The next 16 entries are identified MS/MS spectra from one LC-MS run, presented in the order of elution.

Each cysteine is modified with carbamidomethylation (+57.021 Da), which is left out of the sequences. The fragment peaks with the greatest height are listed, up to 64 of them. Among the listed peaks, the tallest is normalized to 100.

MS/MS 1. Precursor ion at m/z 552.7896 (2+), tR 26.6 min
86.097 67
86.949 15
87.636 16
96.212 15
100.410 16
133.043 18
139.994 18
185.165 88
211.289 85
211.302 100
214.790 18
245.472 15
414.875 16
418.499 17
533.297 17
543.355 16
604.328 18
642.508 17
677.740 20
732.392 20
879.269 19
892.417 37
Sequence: LVCQALSEGK
ID confidence: highly likely
Close rivals: none
Peak labels: L/I immonium (86.097), C(cam) immonium (133.043), a2 (185.165), y5 (533.297), y6 (604.328), y7 (732.392), y8 (892.417)

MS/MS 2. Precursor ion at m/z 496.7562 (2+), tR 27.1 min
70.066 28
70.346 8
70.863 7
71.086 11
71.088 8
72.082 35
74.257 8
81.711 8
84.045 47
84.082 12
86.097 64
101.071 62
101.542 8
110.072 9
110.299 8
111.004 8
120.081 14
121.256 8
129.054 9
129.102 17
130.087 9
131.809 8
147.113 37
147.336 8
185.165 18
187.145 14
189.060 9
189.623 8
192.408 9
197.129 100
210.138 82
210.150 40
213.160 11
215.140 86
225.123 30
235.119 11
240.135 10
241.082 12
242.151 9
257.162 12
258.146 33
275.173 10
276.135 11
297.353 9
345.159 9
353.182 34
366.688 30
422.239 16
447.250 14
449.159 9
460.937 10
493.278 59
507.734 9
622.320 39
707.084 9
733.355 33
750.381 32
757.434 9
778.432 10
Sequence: ELQEAFQK
ID confidence: almost certain
Close rivals: none
Peak labels: E-H2O immonium (84.045), K-NH3 immonium (84.082), L/I immonium (86.097), Q immonium (101.071), F immonium (120.081), y1-H2O (129.102), y1-NH3 (130.087), y1 (147.113), a2 (215.140), b2-H2O (225.123), internal-LQ (242.151), y2-H2O (257.162), y2-NH3 (258.146), y2 (275.173), internal-FQ (276.135), b3-H2O (353.182), y6-H2O^2 (366.688), y3 (422.239), y4 (493.278), y5 (622.320), y6-NH3 (733.355), y6 (750.381)

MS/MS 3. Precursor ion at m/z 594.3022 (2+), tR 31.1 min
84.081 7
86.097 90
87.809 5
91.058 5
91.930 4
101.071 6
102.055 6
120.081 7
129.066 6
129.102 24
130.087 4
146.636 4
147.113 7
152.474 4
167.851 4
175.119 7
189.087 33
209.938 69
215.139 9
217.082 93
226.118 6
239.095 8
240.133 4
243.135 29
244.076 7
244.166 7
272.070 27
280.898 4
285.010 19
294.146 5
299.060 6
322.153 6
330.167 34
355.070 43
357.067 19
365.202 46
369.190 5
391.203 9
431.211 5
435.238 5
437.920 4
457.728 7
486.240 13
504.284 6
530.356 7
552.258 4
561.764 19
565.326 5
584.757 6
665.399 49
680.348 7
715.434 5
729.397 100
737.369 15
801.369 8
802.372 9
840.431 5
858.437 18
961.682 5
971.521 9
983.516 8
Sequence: SELEPQIM[Oxidation]PK
ID confidence: almost certain
Close rivals: none
Peak labels: K-NH3 immonium (84.081), L/I immonium (86.097), Q immonium (101.071), E immonium (102.055), y1-H2O (129.102), y1-NH3 (130.087), y1 (147.113), a2 (189.087), internal-EL-CO (215.139), b2 (217.082), internal-PQ (226.118), internal-EL (243.135), y2 (244.166), b3 (330.167), y6^2 (365.202), y3 (391.203), internal-PQIM[Oxidation] (486.240), y4 (504.284), y6-CH4SO (665.399), y6 (729.397), y7-H2O (840.431), y7 (858.437), y8 (971.521)

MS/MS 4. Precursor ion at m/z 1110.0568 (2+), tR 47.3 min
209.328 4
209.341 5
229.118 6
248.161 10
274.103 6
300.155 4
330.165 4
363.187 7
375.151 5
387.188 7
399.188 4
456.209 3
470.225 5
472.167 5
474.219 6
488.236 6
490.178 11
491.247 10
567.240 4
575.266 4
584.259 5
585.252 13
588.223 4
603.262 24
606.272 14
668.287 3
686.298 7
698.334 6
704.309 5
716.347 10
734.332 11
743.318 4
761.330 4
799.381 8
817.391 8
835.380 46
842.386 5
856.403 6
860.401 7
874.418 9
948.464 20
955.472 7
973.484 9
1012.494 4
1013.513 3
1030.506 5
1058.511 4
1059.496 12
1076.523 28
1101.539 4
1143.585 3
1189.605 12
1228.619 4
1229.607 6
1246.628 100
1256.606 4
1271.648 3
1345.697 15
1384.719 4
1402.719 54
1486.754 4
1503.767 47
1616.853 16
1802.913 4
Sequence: IDTSGELTGVGIQITQDQDTK
ID confidence: almost certain
Close rivals: none
Peak labels: b2 (229.118), y2 (248.161), internal-SGE (274.103), internal-GEL (300.155), b3 (330.165), y3 (363.187), internal-TSGE (375.151), internal-SGEL (387.188), b4-H2O (399.188), b5-H2O (456.209), b5 (474.219), y4 (491.247), a6 (575.266), b6-H2O (585.252), b6 (603.262), y5 (606.272), b7-H2O (698.334), b7 (716.347), y6 (734.332), b8-H2O (799.381), b8 (817.391), y7 (835.380), b9-H2O (856.403), b9 (874.418), y8 (948.464), b10-H2O (955.472), b10 (973.484), b11-H2O (1012.494), b11 (1030.506), y9-H2O (1058.511), y9-NH3 (1059.496), y9 (1076.523), precursor-NH3^2 (1101.539), b12 (1143.585), y10 (1189.605), y11-H2O (1228.619), y11-NH3 (1229.607), y11 (1246.628), b13 (1271.648), y12 (1345.697), y13 (1402.719), y14 (1503.767), y15 (1616.853), y17 (1802.913)

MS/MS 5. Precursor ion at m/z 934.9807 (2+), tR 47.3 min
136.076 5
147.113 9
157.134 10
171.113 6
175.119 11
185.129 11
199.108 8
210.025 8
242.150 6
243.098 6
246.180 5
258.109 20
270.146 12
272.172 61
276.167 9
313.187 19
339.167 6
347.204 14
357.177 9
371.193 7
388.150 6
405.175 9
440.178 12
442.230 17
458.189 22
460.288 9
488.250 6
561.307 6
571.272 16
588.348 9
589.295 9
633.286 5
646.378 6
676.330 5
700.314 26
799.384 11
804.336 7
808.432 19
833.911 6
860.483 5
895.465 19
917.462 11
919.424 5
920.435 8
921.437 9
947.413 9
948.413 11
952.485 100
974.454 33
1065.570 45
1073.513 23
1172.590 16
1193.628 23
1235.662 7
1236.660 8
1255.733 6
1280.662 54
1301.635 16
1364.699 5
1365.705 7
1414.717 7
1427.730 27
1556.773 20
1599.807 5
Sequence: ALQEFSQLGSGYQLATR
ID confidence: almost certain
Close rivals: none
Peak labels: Y immonium (136.076), a2 (157.134), internal-LG (171.113), y1 (175.119), b2 (185.129), internal-LQ (242.150), internal-QE (258.109), y2 (276.167), b3 (313.187), y3 (347.204), internal-LQE (371.193), internal-QEF (405.175), b4 (442.230), y4 (460.288), a5 (561.307), y5 (588.348), b5 (589.295), b6 (676.330), y7 (808.432), y15-H2O^2 (833.911), y8 (895.465), y9 (952.485), y10 (1065.570), y11 (1193.628), y12 (1280.662), y13 (1427.730), y14 (1556.773)

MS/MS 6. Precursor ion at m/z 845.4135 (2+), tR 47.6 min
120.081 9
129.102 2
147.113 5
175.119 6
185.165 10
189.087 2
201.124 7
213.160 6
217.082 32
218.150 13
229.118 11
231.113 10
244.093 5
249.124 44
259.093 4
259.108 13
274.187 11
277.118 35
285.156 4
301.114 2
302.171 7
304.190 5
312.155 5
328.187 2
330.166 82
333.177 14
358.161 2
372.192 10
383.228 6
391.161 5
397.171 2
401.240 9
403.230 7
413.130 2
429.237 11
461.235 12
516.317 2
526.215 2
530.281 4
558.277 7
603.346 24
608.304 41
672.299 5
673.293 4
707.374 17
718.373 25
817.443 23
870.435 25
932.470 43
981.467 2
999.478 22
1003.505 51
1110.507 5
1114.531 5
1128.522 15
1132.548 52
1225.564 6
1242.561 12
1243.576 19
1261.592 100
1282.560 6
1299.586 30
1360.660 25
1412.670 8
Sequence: TDLVEEADVDSLEVR
ID confidence: almost certain
Close rivals: none
Peak labels: y1 (175.119), internal-LV-CO (185.165), a2 (189.087), internal-SL (201.124), internal-LV (213.160), b2 (217.082), internal-DL (229.118), internal-EE (259.093), y2 (274.187), a3 (302.171), b3-H2O (312.155), internal-DLV (328.187), b3 (330.166), internal-VEE (358.161), a4 (401.240), y3 (403.230), b4 (429.237), y4 (516.317), a5 (530.281), b5 (558.277), y5 (603.346), y6 (718.373), y7 (817.443), y8 (932.470), y9 (1003.505), y10-H2O (1114.531), y10 (1132.548), y11-H2O (1243.576), y11 (1261.592), y12 (1360.660)
Probable co-eluting peptide: EFLGNEEYVFQDAK (2+), giving y1 (147.113), y2 (218.150), b2 (277.118), y3 (333.177), y4 (461.235), y5 (608.304), y6 (707.374), y7 (870.435), y8 (999.478), y9 (1128.522), y10 (1242.561), y11 (1299.586), y12 (1412.670)

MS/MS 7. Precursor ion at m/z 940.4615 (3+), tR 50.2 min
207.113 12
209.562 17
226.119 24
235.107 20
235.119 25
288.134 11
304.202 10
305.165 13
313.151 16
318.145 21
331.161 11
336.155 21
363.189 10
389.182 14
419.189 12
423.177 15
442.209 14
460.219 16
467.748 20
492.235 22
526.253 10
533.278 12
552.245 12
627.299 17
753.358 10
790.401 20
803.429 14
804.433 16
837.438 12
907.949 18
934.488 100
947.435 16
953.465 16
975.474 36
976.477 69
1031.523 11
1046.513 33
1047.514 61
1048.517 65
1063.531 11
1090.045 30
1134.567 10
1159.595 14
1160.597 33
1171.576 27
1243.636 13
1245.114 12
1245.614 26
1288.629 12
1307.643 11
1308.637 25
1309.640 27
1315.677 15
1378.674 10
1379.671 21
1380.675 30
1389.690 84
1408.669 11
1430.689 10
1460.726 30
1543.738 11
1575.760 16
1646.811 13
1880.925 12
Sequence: ATASFYGAGIPHWAPGTAEPPITYTDK
ID confidence: almost certain
Close rivals: none
Peak labels: b3-H2O (226.119), b4-H2O (313.151), b4 (331.161), y3 (363.189), b5-H2O (460.219), y8^2 (467.748), internal-PHWA (492.235), y4 (526.253), y5 (627.299), y7 (837.438), y8 (934.488), y9-NH3 (1046.513), y9 (1063.531), y21^2 (1090.045), y10 (1134.567), y22^2 (1171.576), y23^2 (1245.114), y23^2 13C (1245.614), y24^2 (1288.629), y13 (1389.690), b14 (1430.689), y14 (1460.726), y15 (1646.811), y17 (1880.925)

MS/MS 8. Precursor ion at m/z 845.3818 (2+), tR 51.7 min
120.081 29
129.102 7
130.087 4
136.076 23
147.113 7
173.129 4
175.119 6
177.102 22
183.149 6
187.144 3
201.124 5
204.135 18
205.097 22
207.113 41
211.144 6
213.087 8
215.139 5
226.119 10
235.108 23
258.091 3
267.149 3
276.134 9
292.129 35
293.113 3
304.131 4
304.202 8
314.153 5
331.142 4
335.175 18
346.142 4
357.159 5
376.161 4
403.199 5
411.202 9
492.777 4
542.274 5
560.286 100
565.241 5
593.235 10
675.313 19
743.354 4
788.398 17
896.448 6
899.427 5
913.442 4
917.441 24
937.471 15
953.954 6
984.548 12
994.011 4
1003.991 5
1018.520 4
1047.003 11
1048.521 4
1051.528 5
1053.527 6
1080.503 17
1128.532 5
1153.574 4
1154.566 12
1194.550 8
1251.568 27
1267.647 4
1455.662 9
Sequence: SFGFGNYELDPQMGK
ID confidence: almost certain
Close rivals: none
Peak labels: F immonium (120.081), y1-H2O (129.102), y1-NH3 (130.087), Y immonium (136.076), y1 (147.113), internal-FG-CO (177.102), y2 (204.135), internal-FG (205.097), a2 (207.113), internal-DP (213.087), internal-PQ (226.119), b2 (235.108), b3 (292.129), internal-YE (293.113), y3 (335.175), internal-PQM (357.159), internal-GFGN (376.161), y5 (560.286), b6-NH3 (593.235), y6 (675.313), y7 (788.398), y8-H2O (899.427), y8 (917.441), y9 (1080.503), y10 (1194.550), y11 (1251.568), y13 (1455.662)

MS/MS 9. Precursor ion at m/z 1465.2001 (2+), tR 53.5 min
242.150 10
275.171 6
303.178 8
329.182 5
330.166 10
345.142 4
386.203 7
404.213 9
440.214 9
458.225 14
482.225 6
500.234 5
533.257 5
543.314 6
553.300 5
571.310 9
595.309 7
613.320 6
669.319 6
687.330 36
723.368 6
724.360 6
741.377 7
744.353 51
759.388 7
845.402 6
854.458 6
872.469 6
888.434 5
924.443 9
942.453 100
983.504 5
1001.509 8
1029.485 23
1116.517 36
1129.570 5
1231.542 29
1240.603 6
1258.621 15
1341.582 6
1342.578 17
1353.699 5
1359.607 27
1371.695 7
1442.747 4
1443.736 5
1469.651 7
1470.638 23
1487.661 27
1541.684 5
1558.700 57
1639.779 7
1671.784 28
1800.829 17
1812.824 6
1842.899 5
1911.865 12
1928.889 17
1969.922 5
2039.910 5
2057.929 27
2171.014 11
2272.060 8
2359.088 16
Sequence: LQSELSTLEQELAQQDSSPTGPGEEQK
ID confidence: almost certain
Close rivals: none
Peak labels: b2 (242.150), y2 (275.171), b3 (329.182), internal-SEL (330.166), internal-QSE (345.142), y3-H2O (386.203), y3 (404.213), b4-H2O (440.214), b4 (458.225), internal-LEQE (500.234), y4 (533.257), a5 (543.314), b5-H2O (553.300), b5 (571.310), y6-H2O (669.319), y6 (687.330), b7-H2O (741.377), y7 (744.353), b7 (759.388), y8 (845.402), b8-H2O (854.458), b8 (872.469), y9-H2O (924.443), y9 (942.453), b9-H2O (983.504), b9 (1001.509), y10 (1029.485), y11 (1116.517), b10 (1129.570), y12 (1231.542), b11-H2O (1240.603), b11 (1258.621), y13-H2O (1341.582), y13-NH3 (1342.578), b12-H2O (1353.699), y13 (1359.607), b12 (1371.695), b13 (1442.747), y14-H2O (1469.651), y14-NH3 (1470.638), y14 (1487.661), y15-NH3 (1541.684), y15 (1558.700), y16 (1671.784), y17 (1800.829), y18-NH3 (1911.865), y18 (1928.889), b18-H2O (1969.922), y19-H2O (2039.910), y19 (2057.929), y20 (2171.014), y21 (2272.060), y22 (2359.088)

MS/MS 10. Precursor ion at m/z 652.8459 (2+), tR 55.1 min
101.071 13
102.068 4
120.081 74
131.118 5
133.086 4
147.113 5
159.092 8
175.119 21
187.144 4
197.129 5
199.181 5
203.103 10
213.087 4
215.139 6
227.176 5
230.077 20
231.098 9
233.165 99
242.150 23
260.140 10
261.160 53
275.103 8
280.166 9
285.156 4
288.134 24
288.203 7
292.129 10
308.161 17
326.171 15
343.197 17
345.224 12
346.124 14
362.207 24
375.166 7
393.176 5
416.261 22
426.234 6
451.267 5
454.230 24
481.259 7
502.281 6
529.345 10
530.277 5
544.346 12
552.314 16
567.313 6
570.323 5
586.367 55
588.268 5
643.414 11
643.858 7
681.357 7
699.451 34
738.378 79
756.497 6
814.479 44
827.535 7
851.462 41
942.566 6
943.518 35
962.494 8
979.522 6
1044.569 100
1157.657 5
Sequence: [Gln->pyro-Glu]-QTLQLGETYIR
ID confidence: almost certain
Close rivals: none
Peak labels: Q immonium (101.071), y1 (175.119), b2 (213.087), y2 (288.203), b3-H2O (308.161), b3 (326.171), internal-TLQ (343.197), y7^2 (426.234), y3 (451.267), b4 (454.230), y8-H2O^2 (481.259), y4 (552.314), b5 (567.313), y5 (681.357), y6 (738.378), y7 (851.462), y8-NH3 (962.494), y8 (979.522)
Probable co-eluting peptide: FLTEDLGIAGLR (2+), giving b2 (261.160), y3 (345.224), b3 (362.207), y4 (416.261), y5 (529.345), y6 (586.367), y7 (699.451), y8 (814.479), y9 (943.518), y10 (1044.569), y11 (1157.657)

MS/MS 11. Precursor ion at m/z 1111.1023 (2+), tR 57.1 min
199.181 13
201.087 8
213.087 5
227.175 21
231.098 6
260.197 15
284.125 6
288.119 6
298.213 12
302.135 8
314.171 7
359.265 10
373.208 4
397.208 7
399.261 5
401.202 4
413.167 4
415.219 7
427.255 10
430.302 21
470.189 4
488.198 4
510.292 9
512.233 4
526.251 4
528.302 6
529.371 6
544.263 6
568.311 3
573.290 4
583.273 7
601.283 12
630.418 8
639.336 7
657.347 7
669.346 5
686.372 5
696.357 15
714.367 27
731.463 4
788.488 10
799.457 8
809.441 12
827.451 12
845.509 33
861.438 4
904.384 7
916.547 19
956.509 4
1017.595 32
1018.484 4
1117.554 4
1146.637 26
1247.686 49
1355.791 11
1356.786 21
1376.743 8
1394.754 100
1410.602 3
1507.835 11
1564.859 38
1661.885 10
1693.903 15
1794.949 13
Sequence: LLAETEGIFTETAGGTTVAVLK
ID confidence: almost certain
Close rivals: none
Peak labels: a2 (199.181), internal-AE (201.087), internal-ET-H2O (213.087), b2 (227.175), internal-ET (231.098), y2 (260.197), internal-AET-H2O (284.125), internal-TEG (288.119), b3 (298.213), internal-AET (302.135), internal-LAE (314.171), y3 (359.265), internal-TTVA (373.208), a4 (399.261), internal-TEGI (401.202), internal-LAET (415.219), b4 (427.255), y4 (430.302), b5-H2O (510.292), b5 (528.302), y5 (529.371), y6 (630.418), b6-H2O (639.336), b6 (657.347), a7 (686.372), b7-H2O (696.357), b7 (714.367), y7 (731.463), y8 (788.488), a8 (799.457), b8-H2O (809.441), b8 (827.451), y9 (845.509), y10 (916.547), b9-H2O (956.509), y11 (1017.595), y12 (1146.637), y13 (1247.686), y14-H2O (1376.743), y14 (1394.754), y15 (1507.835), y16 (1564.859), y17 (1693.903), y18 (1794.949)

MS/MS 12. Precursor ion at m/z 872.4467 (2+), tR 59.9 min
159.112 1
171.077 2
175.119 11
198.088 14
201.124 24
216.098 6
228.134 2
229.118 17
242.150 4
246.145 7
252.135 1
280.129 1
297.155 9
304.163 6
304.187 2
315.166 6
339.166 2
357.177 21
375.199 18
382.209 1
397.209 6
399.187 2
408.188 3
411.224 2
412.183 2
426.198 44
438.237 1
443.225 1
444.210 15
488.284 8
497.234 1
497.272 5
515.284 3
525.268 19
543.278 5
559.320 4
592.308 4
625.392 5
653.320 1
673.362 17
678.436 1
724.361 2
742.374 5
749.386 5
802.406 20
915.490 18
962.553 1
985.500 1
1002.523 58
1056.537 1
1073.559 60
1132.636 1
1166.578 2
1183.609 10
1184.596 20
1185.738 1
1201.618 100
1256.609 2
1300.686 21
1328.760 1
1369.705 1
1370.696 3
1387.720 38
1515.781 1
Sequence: DLQSVQASLENALAER
ID confidence: almost certain
Close rivals: none
Peak labels: y1 (175.119), internal-QS-H2O (198.088), a2 (201.124), internal-QS (216.098), internal-VQ (228.134), b2 (229.118), internal-LQ (242.150), internal-QSV-H2O (297.155), y2 (304.163), internal-QSV (315.166), b3-H2O (339.166), b3 (357.177), y3 (375.199), b4-H2O (426.198), internal-QSVQ (443.225), b4 (444.210), y4 (488.284), a5 (515.284), b5-H2O (525.268), b5 (543.278), y5 (559.320), y11-H2O^2 (592.308), b6-H2O (653.320), y6 (673.362), b7-H2O (724.361), b7 (742.374), y14-H2O^2 (749.386), y7 (802.406), y8 (915.490), y9-NH3 (985.500), y9 (1002.523), y10-NH3 (1056.537), y10 (1073.559), y11-H2O (1183.609), y11-NH3 (1184.596), y11 (1201.618), b12 (1256.609), y12 (1300.686), b13 (1369.705), y13-NH3 (1370.696), y13 (1387.720), y14 (1515.781)

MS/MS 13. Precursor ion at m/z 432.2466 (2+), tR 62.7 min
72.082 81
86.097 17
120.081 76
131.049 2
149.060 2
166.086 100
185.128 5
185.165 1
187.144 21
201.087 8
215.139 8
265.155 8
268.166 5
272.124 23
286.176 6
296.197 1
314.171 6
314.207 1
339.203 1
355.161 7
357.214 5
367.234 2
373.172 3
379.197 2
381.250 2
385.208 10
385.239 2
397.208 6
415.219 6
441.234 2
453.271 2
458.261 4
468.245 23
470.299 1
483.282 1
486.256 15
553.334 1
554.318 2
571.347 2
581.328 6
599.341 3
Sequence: TIAEALVF
ID confidence: almost certain
Close rivals: none
Peak labels: V immonium (72.082), L/I immonium (86.097), F immonium (120.081), y1 (166.086), internal-IA (185.128), a2 (187.144), internal-AE (201.087), b2 (215.139), y2 (265.155), b3-H2O (268.166), internal-AEA (272.124), b3 (286.176), internal-IAE (314.171), internal-IAEA (385.208), b4-H2O (397.208), b4 (415.219), a5 (458.261), b5-H2O (468.245), b5 (486.256), a6 (571.347), b6-H2O (581.328), b6 (599.341)

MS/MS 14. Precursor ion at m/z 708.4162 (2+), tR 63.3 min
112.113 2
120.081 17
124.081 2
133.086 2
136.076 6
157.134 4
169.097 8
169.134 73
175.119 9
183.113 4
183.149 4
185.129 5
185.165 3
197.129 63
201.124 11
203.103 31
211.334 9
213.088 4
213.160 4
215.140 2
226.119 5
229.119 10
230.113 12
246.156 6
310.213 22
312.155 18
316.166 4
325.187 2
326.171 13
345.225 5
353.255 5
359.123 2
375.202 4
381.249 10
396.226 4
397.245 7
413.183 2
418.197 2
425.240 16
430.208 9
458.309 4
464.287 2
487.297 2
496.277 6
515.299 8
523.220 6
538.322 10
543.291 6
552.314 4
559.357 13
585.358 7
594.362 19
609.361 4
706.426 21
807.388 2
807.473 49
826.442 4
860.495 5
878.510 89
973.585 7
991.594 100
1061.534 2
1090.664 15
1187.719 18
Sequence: IDPVLATFTIVAR
ID confidence: almost certain
Close rivals: none
Peak labels: F immonium (120.081), internal-LA-CO (157.134), internal-PV-CO (169.134), y1 (175.119), internal-LA (185.129), internal-VL-CO (185.165), internal-PV (197.129), a2 (201.124), internal-DP (213.088), internal-VL (213.160), internal-TI (215.140), b2 (229.119), y2 (246.156), internal-PVL (310.213), internal-DPV (312.155), b3 (326.171), y3 (345.225), internal-PVLA (381.249), a4 (397.245), b4 (425.240), y4 (458.309), y9-H2O^2 (487.297), b5 (538.322), y5 (559.357), y11-H2O^2 (585.358), y11^2 (594.362), b6 (609.361), y6 (706.426), y7 (807.473), y8-H2O (860.495), y8 (878.510), y9-H2O (973.585), y9 (991.594), y10 (1090.664), y11 (1187.719)

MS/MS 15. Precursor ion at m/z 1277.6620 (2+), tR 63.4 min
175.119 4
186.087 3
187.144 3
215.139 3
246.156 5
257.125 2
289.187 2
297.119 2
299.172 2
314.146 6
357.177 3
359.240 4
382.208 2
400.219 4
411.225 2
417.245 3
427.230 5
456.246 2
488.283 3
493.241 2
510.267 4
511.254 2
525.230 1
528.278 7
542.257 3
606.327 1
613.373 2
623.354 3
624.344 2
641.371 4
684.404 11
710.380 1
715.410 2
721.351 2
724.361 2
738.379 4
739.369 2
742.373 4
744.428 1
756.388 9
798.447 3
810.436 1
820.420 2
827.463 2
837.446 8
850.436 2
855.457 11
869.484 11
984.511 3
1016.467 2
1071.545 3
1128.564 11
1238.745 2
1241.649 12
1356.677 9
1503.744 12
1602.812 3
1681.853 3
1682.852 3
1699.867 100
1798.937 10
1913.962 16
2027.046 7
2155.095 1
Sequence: TLGQQIDVPVFDLGSDANPVEIAR
ID confidence: almost certain
Close rivals: none
Peak labels: y1 (175.119), internal-GQ (186.087), a2 (187.144), b2 (215.139), y2 (246.156), internal-QQ (257.125), internal-LGQ (299.172), internal-GQQ (314.146), internal-QID (357.177), y3 (359.240), b4-H2O (382.208), b4 (400.219), internal-DVPV (411.225), internal-LGQQ (427.230), internal-QIDV (456.246), y4 (488.283), b5-H2O (510.267), b5-NH3 (511.254), b5 (528.278), b6-H2O (623.354), y6 (684.404), b7-H2O (738.379), b7-NH3 (739.369), b7 (756.388), y7 (798.447), a8 (827.463), b8-H2O (837.446), y16^2 (850.436), b8 (855.457), y8 (869.484), y9 (984.511), y10 (1071.545), y11 (1128.564), y12 (1241.649), y13 (1356.677), y14 (1503.744), y15 (1602.812), y16-H2O (1681.853), y16-NH3 (1682.852), y16 (1699.867), y17 (1798.937), y18 (1913.962), y19 (2027.046), y20 (2155.095)

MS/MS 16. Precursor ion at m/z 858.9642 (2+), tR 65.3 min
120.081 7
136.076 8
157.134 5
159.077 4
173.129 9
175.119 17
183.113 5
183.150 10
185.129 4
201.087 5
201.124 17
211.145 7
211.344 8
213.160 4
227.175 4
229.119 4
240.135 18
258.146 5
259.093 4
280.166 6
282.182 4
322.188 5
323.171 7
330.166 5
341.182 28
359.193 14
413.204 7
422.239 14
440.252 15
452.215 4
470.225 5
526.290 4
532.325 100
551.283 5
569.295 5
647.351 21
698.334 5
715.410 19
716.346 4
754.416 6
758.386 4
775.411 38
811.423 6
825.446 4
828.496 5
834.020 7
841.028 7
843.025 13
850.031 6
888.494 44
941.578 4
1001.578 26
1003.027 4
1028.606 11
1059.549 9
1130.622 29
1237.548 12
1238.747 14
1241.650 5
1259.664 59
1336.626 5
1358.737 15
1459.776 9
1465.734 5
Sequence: GTVTVEELLQDPLFR
ID confidence: almost certain
Close rivals: none
Peak labels: F immonium (120.081), b2 (159.077), internal-TV-CO (173.129), y1 (175.119), internal-TV-H2O (183.113), internal-PL-CO (183.150), internal-TV (201.124), internal-PL (211.145), internal-LL (227.175), internal-VE (229.119), b3-H2O (240.135), b3 (258.146), internal-EE (259.093), y2 (322.188), internal-TVE (330.166), b4-H2O (341.182), b4 (359.193), b5-H2O (440.252), y4 (532.325), b6-H2O (569.295), y5 (647.351), b7-H2O (698.334), b7 (716.346), y6-NH3 (758.386), y6 (775.411), b8-H2O (811.423), y7 (888.494), y8 (1001.578), y9 (1130.622), y10-H2O (1241.650), y10 (1259.664), y11 (1358.737), y12 (1459.776)

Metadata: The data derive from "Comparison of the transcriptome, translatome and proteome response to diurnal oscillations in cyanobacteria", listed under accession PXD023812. Source species: Synechocystis sp. PCC 6803 substr. GT-I. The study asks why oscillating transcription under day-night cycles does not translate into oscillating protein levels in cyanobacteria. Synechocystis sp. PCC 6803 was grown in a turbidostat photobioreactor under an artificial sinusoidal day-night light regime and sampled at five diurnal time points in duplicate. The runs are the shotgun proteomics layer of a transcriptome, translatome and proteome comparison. Recorded for this sample: strain: PCC 6803 substrain GT-I; material: cells; medium: BG-11; setting: turbidostat photobioreactor, artificial day-night light regime, 7% CO2. Protease used: trypsin. The instrument was Q Exactive HF, and the fragmentation method was HCD.